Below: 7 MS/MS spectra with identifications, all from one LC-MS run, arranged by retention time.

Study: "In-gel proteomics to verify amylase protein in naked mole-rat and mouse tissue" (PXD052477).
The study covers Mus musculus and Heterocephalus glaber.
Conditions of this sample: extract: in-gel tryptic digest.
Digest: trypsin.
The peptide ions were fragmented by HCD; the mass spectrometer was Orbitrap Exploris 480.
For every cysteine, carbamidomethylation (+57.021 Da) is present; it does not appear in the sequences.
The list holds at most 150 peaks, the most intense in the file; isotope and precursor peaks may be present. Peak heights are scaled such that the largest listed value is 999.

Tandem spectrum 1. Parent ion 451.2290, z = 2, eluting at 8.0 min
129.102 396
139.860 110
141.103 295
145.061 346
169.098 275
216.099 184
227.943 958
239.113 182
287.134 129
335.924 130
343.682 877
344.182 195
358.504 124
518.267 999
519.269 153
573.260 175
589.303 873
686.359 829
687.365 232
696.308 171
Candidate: SGAPAGTAGGR
Match confidence: 0.90
Share of listed intensity explained: 71%; Cleavages seen: 4 of 10; Neutral mass: 900.443 Da
Fragment matches: 141.103 (internal-AP-CO), 145.061 (b(2)+), 169.098 (internal-AP), 216.099 (b(3)+), 287.134 (internal-GTAG), 343.682 (y(8)++), 344.182 (y(8)++ M+1), 518.267 (y(6)+), 519.269 (y(6)+ M+1), 589.303 (y(7)+), 686.359 (y(8)+), 687.365 (y(8)+ M+1)

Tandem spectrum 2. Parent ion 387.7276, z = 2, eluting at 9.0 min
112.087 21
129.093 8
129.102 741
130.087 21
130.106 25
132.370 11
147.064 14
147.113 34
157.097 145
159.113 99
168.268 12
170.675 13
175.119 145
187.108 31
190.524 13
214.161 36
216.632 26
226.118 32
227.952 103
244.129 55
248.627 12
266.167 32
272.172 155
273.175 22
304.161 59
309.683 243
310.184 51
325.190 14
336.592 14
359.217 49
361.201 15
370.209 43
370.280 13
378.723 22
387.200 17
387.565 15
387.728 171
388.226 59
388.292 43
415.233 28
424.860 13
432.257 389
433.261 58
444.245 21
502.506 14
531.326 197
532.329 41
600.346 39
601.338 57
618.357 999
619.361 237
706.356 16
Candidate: GVSVKER
Match confidence: 0.99
Share of listed intensity explained: 84%; Cleavages seen: 6 of 6; Neutral mass: 773.441 Da
Fragment matches: 112.087 (immonium R-NH3), 129.102 (a(2)+), 130.106 (a(2)+ M+1), 157.097 (b(2)+), 159.113 (internal-VS-CO), 175.119 (y(1)+), 187.108 (internal-VS), 226.118 (b(3)-H2O+), 244.129 (b(3)+), 266.167 (y(4)++), 304.161 (y(2)+), 309.683 (y(5)++), 310.184 (y(5)++ M+1), 325.190 (b(4)-H2O+), 359.217 (y(6)++), 378.723 (parent-H2O++), 387.728 (parent++), 388.226 (parent++ M+1), 415.233 (y(3)-NH3+), 432.257 (y(3)+), 433.261 (y(3)+ M+1), 444.245 (internal-SVKE), 531.326 (y(4)+), 532.329 (y(4)+ M+1), 618.357 (y(5)+), 619.361 (y(5)+ M+1)

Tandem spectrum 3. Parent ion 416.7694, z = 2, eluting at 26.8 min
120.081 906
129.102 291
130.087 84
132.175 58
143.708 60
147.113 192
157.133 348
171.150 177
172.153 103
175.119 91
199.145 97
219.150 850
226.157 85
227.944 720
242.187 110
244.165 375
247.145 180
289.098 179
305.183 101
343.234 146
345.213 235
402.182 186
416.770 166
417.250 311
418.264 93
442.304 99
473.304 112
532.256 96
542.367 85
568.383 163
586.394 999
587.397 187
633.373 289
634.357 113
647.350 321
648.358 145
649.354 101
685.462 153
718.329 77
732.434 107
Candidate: FVLKTPK
Match confidence: 0.99
Share of listed intensity explained: 58%; Cleavages seen: 6 of 6; Neutral mass: 831.524 Da
Fragment matches: 120.081 (immonium F), 129.102 (y(1)-H2O+), 130.087 (y(1)-NH3+), 147.113 (y(1)+), 219.150 (a(2)+), 226.157 (y(2)-H2O+), 242.187 (internal-LK), 244.165 (y(2)+), 247.145 (b(2)+), 343.234 (y(6)++), 345.213 (y(3)+), 416.770 (parent++), 442.304 (internal-VLKT), 473.304 (y(4)+), 568.383 (y(5)-H2O+), 586.394 (y(5)+), 587.397 (y(5)+ M+1), 685.462 (y(6)+)

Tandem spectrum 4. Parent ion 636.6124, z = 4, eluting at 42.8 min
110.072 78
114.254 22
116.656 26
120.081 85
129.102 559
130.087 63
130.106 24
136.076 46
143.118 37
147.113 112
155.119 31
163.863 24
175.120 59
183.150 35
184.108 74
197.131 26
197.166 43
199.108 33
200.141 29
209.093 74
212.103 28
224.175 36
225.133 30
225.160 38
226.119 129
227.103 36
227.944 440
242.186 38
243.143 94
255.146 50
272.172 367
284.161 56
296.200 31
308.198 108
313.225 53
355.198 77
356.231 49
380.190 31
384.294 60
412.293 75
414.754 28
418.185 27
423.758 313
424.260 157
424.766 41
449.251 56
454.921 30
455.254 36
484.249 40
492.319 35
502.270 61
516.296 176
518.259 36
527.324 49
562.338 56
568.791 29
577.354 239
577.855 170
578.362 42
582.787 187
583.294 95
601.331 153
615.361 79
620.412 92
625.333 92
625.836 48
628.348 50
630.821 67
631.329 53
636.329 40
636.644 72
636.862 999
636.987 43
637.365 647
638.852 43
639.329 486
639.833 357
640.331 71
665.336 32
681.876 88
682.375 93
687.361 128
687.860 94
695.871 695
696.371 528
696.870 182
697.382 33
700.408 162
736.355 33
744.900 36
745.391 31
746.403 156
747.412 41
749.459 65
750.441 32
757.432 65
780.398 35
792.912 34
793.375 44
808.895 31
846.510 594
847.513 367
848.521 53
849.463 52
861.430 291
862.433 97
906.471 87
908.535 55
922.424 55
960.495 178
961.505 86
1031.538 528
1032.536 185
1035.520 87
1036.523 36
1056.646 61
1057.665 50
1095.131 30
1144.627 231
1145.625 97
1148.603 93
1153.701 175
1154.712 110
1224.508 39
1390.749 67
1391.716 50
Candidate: NKLEESQPTHLIPPLPEKFVVK
Match confidence: 0.99
Share of listed intensity explained: 48%; Cleavages seen: 11 of 21; Neutral mass: 2542.420 Da
Fragment matches: 110.072 (immonium H), 120.081 (immonium F), 129.102 (y(1)-H2O+), 130.087 (y(1)-NH3+), 130.106 (y(1)-H2O+ M+1), 147.113 (y(1)+), 225.133 (b(2)-H2O+), 226.119 (b(2)-NH3+), 243.143 (b(2)+), 308.198 (internal-IPP), 355.198 (internal-PEK), 356.231 (b(3)+), 414.754 (y(7)-H2O++), 423.758 (y(7)++), 424.260 (y(7)++ M+1), 449.251 (internal-PTHL), 492.319 (y(4)+), 502.270 (internal-PEKF), 562.338 (internal-PTHLI), 577.354 (y(10)++), 577.855 (y(10)++ M+1), 578.362 (y(10)++ M+2), 582.787 (b(10)++), 601.331 (internal-PEKFV), 620.412 (y(5)+), 630.821 (b(11)-NH3++), 639.329 (b(11)++), 639.833 (b(11)++ M+1), 640.331 (b(11)++ M+2), 687.361 (b(12)-NH3++), 687.860 (b(12)-NH3++ M+1), 695.871 (b(12)++), 696.371 (b(12)++ M+1), 696.870 (b(12)++ M+2), 700.408 (internal-PEKFVV), 749.459 (y(6)+), 846.510 (y(7)+), 847.513 (y(7)+ M+1), 848.521 (y(7)+ M+2), 849.463 (b(15)++), 1056.646 (y(9)+), 1153.701 (y(10)+), 1154.712 (y(10)+ M+1)

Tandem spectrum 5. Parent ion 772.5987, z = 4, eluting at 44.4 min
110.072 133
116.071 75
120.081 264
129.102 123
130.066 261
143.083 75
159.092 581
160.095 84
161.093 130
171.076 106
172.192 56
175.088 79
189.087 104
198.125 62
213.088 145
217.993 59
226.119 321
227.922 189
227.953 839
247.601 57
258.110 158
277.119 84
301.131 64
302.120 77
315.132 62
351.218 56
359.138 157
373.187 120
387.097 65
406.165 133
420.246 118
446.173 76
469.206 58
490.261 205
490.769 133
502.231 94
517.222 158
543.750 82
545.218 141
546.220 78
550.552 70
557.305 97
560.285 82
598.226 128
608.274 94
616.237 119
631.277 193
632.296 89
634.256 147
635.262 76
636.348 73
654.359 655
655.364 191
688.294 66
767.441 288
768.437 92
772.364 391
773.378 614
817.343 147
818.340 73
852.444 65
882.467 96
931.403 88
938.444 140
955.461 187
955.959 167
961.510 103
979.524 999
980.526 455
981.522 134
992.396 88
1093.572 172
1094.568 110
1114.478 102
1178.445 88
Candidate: STSGPGM(ox)PM(ox)NWPQFEEWNPDLPHTTAK
Match confidence: 0.90
Share of listed intensity explained: 65%; Cleavages seen: 11 of 26; Neutral mass: 3086.366 Da
Fragment matches: 110.072 (immonium H), 120.081 (immonium F), 129.102 (y(1)-H2O+), 159.092 (immonium W), 160.095 (immonium W M+1), 161.093 (a(2)+), 171.076 (b(2)-H2O+), 189.087 (b(2)+), 198.125 (internal-PQ-CO), 213.088 (internal-PD), 226.119 (internal-PQ), 258.110 (b(3)-H2O+), 277.119 (internal-FE), 301.131 (internal-NW), 302.120 (internal-PGM(ox)), 315.132 (b(4)-H2O+), 359.138 (internal-PM(ox)N), 373.187 (internal-PQF), 406.165 (internal-FEE), 420.246 (y(4)+), 469.206 (b(6)-H2O+), 490.261 (y(9)++), 502.231 (internal-PQFE), 545.218 (internal-PM(ox)NW), 546.220 (internal-PM(ox)NW M+1), 557.305 (y(5)+), 560.285 (internal-PDLPH), 616.237 (b(7)-H2O+), 631.277 (internal-PQFEE), 634.256 (b(7)+), 635.262 (b(7)+ M+1), 636.348 (y(6)-H2O+), 654.359 (y(6)+), 655.364 (y(6)+ M+1), 767.441 (y(7)+), 882.467 (y(8)+), 955.461 (y(16)++), 955.959 (y(16)++ M+1), 961.510 (y(9)-H2O+), 979.524 (y(9)+), 980.526 (y(9)+ M+1), 981.522 (y(9)+ M+2), 992.396 (b(10)+), 1093.572 (y(10)+), 1094.568 (y(10)+ M+1), 1178.445 (b(11)+)

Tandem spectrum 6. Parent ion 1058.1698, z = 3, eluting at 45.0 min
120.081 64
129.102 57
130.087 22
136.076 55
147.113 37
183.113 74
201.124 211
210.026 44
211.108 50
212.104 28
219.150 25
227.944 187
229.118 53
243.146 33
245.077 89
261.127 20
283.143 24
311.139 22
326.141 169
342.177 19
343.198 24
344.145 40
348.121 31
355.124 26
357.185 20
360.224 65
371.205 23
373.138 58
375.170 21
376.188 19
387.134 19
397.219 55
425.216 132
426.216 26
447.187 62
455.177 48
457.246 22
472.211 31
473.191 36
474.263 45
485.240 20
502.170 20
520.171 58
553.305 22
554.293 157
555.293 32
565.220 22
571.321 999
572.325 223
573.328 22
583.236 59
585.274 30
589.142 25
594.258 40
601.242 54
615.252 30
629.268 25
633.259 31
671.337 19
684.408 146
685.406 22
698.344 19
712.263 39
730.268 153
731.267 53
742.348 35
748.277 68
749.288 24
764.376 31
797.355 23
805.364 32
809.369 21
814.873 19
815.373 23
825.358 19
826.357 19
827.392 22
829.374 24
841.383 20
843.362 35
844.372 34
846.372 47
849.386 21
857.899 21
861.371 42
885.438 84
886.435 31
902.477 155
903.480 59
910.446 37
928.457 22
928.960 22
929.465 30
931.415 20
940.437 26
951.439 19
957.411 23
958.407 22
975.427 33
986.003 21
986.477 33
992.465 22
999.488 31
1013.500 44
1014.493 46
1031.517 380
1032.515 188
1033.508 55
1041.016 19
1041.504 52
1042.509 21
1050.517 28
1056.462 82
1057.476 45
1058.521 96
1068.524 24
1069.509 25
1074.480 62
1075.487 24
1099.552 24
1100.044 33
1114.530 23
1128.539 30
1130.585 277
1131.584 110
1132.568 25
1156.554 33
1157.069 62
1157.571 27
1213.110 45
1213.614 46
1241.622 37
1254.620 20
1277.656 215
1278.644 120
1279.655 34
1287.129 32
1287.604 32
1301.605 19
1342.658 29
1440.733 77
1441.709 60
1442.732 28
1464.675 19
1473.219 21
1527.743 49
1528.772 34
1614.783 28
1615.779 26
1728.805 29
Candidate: EVDEQM(ox)LNVQNKNSSYFVEWIPNNMK
Match confidence: 0.90
Share of listed intensity explained: 48%; Cleavages seen: 17 of 25; Neutral mass: 3171.488 Da
Fragment matches: 120.081 (immonium F), 129.102 (y(1)-H2O+), 130.087 (y(1)-NH3+), 136.076 (immonium Y), 147.113 (y(1)+), 201.124 (a(2)+), 211.108 (b(2)-H2O+), 212.104 (internal-PN), 229.118 (b(2)+), 243.146 (internal-NK), 245.077 (internal-DE), 261.127 (y(2)-NH3+), 311.139 (internal-YF), 326.141 (b(3)-H2O+), 342.177 (internal-NVQ), 344.145 (b(3)+), 371.205 (internal-QNK), 373.138 (internal-DEQ), 375.170 (y(3)-NH3+), 376.188 (internal-FVE), 455.177 (b(4)-H2O+), 473.191 (b(4)+), 520.171 (internal-DEQM(ox)), 583.236 (b(5)-H2O+), 601.242 (b(5)+), 730.268 (b(6)-H2O+), 731.267 (b(6)-H2O+ M+1), 748.277 (b(6)+), 764.376 (y(12)++), 814.873 (b(14)-NH3++), 815.373 (b(14)-NH3++ M+1), 843.362 (b(7)-H2O+), 844.372 (b(7)-H2O+ M+1), 857.899 (b(15)-H2O++), 861.371 (b(7)+), 885.438 (y(7)-NH3+), 886.435 (y(7)-NH3+ M+1), 902.477 (y(7)+), 903.480 (y(7)+ M+1), 957.411 (b(8)-H2O+), 958.407 (b(8)-H2O+ M+1), 975.427 (b(8)+), 1013.500 (y(8)-H2O+), 1014.493 (y(8)-NH3+), 1031.517 (y(8)+), 1032.515 (y(8)+ M+1), 1041.016 (y(17)-H2O++), 1041.504 (y(17)-NH3++), 1056.462 (b(9)-H2O+), 1074.480 (b(9)+), 1075.487 (b(9)+ M+1), 1099.552 (y(18)++), 1130.585 (y(9)+), 1131.584 (y(9)+ M+1), 1156.554 (y(19)++), 1213.110 (y(20)++), 1213.614 (y(20)++ M+1), 1277.656 (y(10)+), 1440.733 (y(11)+), 1527.743 (y(12)+), 1614.783 (y(13)+), 1615.779 (y(13)+ M+1), 1728.805 (y(14)+)

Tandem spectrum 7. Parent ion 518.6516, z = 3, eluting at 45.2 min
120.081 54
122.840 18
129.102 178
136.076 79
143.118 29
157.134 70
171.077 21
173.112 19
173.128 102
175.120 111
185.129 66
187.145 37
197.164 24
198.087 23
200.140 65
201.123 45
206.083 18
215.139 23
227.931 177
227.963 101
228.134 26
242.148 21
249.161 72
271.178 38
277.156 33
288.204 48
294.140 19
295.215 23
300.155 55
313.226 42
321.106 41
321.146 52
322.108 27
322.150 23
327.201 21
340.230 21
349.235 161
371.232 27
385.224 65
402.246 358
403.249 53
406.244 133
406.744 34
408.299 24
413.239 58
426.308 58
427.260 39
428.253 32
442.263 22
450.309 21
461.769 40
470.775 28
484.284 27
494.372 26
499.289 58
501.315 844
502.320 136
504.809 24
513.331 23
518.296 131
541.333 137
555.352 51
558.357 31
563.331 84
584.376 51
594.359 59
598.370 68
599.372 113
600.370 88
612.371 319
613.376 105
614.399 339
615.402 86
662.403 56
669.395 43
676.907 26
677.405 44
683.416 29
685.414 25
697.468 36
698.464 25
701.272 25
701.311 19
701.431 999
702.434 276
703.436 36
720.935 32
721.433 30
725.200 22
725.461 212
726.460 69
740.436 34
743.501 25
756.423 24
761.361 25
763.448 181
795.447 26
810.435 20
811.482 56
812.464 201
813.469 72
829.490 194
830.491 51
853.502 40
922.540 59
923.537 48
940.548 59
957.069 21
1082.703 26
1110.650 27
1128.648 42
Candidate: LAKIEGLQSLVNLR
Match confidence: 0.99
Share of listed intensity explained: 70%; Cleavages seen: 13 of 13; Neutral mass: 1552.933 Da
Fragment matches: 157.134 (a(2)+), 173.128 (internal-SL-CO), 175.120 (y(1)+), 185.129 (b(2)+), 200.140 (internal-AK), 201.123 (internal-SL), 228.134 (internal-NL), 242.148 (internal-LQ), 271.178 (y(2)-NH3+), 288.204 (y(2)+), 295.215 (b(3)-H2O+), 300.155 (internal-IEG), 313.226 (b(3)+), 327.201 (internal-LVN), 371.232 (internal-KIE), 385.224 (y(3)-NH3+), 402.246 (y(3)+), 403.249 (y(3)+ M+1), 406.244 (y(7)-H2O++), 406.744 (y(7)-H2O++ M+1), 408.299 (b(4)-H2O+), 413.239 (internal-IEGL), 426.308 (b(4)+), 427.260 (b(8)++), 428.253 (internal-KIEG), 442.263 (internal-AKIE), 461.769 (b(9)-H2O++), 470.775 (b(9)++), 484.284 (y(4)-NH3+), 501.315 (y(4)+), 502.320 (y(4)+ M+1), 555.352 (b(5)+), 584.376 (a(6)+), 594.359 (b(6)-H2O+), 612.371 (b(6)+), 613.376 (b(6)+ M+1), 614.399 (y(5)+), 615.402 (y(5)+ M+1), 676.907 (y(12)-NH3++), 683.416 (y(6)-H2O+), 685.414 (y(12)++), 701.431 (y(6)+), 702.434 (y(6)+ M+1), 703.436 (y(6)+ M+2), 720.935 (y(13)++), 721.433 (y(13)++ M+1), 725.461 (b(7)+), 726.460 (b(7)+ M+1), 811.482 (y(7)-H2O+), 812.464 (y(7)-NH3+), 813.469 (y(7)-NH3+ M+1), 829.490 (y(7)+), 830.491 (y(7)+ M+1), 853.502 (b(8)+), 922.540 (b(9)-H2O+), 923.537 (b(9)-H2O+ M+1), 940.548 (b(9)+), 1128.648 (y(10)+)